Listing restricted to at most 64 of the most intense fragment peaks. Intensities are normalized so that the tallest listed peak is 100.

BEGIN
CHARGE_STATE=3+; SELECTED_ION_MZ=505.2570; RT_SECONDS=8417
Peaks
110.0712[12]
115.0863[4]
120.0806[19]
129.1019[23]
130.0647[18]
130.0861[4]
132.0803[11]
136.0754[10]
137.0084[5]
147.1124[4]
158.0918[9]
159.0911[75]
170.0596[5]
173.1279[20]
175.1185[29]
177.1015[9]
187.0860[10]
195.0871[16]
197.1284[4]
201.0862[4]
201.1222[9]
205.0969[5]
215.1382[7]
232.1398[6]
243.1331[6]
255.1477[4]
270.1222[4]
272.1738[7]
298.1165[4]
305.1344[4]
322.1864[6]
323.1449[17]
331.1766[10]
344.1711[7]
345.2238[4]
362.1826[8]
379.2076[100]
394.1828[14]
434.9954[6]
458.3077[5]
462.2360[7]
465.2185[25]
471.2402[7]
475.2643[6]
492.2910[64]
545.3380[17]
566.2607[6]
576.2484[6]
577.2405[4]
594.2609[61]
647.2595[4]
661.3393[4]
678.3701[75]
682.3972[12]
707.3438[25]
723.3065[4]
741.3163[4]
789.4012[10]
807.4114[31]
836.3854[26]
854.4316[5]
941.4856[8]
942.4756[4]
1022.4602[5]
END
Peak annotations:
H immonium	110.0712
F immonium	120.0806
y1-NH3	158.0918
W immonium	159.0911
y1	175.1185
internal GF-CO	177.1015
b2	195.0871
internal AE	201.0862
internal GF	205.0969
internal EI-CO	215.1382
internal EI	243.1331
b3-H2O	305.1344
y2	322.1864
b3	323.1449
y5-NH3++	331.1766
y3-NH3	362.1826
y3	379.2076
b4	394.1828
b5	465.2185
y4-NH3	475.2643
y4	492.2910
b6-H2O	576.2484
b6	594.2609
y5-NH3	661.3393
y5	678.3701
b7	707.3438
y6-H2O	789.4012
y6	807.4114
b8	836.3854
b9	1022.4602
Putative peptide: GHQAAEIEWLGFR [0.99]
PTMs: none
Formula: C69H100N20O19
Monoisotopic mass: 1512.7474 Da
Precursor error: +1.2 ppm
Explained intensity: 73%
Bond coverage: 11 of 12

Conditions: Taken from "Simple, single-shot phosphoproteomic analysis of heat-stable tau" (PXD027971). The study covers Macaca mulatta and Rattus norvegicus. The sample: material: dorsolateral prefrontal cortex; time: 25.3 years of age; age group: aged; extract: heat-stable fraction, total lysate (unenriched). Digestion protease: trypsin. Note that the instrument was Q Exactive.